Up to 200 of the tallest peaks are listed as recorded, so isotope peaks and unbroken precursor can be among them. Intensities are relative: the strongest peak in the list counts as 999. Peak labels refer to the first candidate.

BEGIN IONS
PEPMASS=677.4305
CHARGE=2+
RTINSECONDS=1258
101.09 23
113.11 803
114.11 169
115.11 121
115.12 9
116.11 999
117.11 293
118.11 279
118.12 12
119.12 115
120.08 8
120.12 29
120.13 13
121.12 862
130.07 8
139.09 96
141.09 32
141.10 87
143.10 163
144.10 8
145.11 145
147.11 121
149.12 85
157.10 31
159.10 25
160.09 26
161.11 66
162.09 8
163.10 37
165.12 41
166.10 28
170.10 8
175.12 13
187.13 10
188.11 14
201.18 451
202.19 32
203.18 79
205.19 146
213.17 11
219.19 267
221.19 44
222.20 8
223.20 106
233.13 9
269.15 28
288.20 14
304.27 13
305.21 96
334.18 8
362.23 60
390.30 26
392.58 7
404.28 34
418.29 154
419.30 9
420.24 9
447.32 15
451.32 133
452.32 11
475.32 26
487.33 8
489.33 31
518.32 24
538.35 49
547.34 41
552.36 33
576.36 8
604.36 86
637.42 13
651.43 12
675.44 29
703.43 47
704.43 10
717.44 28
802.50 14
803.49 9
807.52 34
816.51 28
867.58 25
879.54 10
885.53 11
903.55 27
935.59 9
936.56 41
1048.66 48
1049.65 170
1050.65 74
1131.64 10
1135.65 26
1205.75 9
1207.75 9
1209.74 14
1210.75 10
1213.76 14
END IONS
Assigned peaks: 116.11 reporter ion, 121.12 reporter ion, 113.11 reporter ion, 117.11 reporter ion, 118.11 reporter ion, 114.11 reporter ion, 418.29 b1, 451.32 y1, 115.11 reporter ion, 119.12 reporter ion, 305.21 whole tag, 604.36 b3, 703.43 b4, 547.34 b2, 936.56 y6, 807.52 y5, 552.36 y2, 675.44 a4, 120.12 reporter ion, 903.55 b6, 390.30 a1, 802.50 b5, 118.12 reporter ion, 651.43 y3, 885.53 b6-H2O, 452.32 y1 iso1, 419.30 b1 iso1, 115.12 reporter ion, 576.36 a3
Rank 1: [iTRAQ8plex]-LEGVVTK[iTRAQ8plex] (confidence 95%)
Chemical formula: C47[13C]14H108N14[15N]2O17
Error: -1.8 ppm
Bond coverage: 6 of 6
Precursor neutral mass: 1352.846 Da
Order taken from the database: none

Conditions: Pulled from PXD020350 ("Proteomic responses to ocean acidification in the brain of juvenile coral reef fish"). Organism(s): Acanthochromis polyacanthus. Sample details: material: whole brain; time: juvenile, 5 weeks old; extract: protein, tryptic peptides, SCX fractionated; mixed channels: control and elevated CO2 (short-term, long-term, inter-generational) for sensitive and tolerant parental phenotypes. Cleavage enzyme: trypsin. Which instrument? Q Exactive HF.